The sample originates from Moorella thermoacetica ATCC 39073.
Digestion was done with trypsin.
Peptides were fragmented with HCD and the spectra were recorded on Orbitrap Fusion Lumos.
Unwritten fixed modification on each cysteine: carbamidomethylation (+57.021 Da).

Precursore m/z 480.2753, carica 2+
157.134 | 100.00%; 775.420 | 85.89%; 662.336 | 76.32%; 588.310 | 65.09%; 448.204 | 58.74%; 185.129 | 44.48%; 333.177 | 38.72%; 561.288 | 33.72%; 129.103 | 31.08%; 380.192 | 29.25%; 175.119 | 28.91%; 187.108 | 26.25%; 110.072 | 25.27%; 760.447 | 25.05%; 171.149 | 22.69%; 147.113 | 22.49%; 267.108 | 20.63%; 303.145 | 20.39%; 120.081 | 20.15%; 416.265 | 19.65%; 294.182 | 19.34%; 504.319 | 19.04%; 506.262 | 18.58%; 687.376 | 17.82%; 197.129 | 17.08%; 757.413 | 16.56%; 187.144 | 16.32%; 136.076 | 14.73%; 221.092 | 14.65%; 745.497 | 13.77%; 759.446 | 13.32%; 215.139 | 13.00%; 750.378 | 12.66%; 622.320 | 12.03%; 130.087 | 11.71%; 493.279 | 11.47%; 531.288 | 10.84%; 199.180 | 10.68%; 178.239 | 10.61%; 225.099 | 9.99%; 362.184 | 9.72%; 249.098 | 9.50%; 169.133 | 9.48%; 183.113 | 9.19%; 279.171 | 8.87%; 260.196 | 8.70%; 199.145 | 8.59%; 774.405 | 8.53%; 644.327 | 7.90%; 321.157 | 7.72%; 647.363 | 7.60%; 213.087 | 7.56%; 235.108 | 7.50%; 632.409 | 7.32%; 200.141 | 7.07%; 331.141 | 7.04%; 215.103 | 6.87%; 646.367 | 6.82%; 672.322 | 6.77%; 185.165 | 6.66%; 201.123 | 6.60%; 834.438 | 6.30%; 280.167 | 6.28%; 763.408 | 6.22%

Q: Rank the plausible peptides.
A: ALLTLDGEK
Confidence: confident, 99%
Runners-up: n/a

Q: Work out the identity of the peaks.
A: 157.134 a(2), 775.420 y(7), 662.336 y(6), 448.204 y(4), 185.129 b(2), 333.177 y(3), 561.288 y(5), 129.103 y(1)-H2O, 147.113 y(1), 757.413 y(7)-H2O, 130.087 y(1)-NH3, 644.327 y(6)-H2O

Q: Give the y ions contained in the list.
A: y1, y3, y4, y5, y6 and y7.

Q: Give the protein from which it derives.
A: NADH-quinone oxidoreductase subunit D (nuoD, Q2RJU4), residues 30 to 38; number of other genes with the same peptide: 1.

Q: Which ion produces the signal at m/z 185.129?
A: The ion at m/z 185.129 is b(2), corresponding to the first 2 residues (AL), charge 1+.

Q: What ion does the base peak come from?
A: The peak at m/z 157.134 is the ion a(2), which here means the first 2 residues (AL), charge 1+, minus CO.